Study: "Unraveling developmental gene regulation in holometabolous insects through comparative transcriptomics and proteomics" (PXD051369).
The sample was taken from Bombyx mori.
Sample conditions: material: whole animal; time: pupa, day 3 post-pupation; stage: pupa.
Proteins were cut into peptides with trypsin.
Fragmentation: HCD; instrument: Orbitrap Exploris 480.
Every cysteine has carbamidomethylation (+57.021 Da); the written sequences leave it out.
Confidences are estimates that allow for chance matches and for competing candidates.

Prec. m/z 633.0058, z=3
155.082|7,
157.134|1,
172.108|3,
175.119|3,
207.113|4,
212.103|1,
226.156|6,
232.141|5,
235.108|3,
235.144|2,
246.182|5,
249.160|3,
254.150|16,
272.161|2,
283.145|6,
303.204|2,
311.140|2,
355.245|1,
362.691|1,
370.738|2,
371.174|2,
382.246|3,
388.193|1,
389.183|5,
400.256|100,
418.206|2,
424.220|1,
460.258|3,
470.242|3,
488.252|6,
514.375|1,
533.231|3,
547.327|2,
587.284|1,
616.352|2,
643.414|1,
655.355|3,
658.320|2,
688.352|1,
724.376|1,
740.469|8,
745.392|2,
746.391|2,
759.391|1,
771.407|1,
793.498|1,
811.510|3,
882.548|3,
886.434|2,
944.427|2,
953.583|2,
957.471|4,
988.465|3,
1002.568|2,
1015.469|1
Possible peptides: not identified
Neutral mass: 1895.996 Da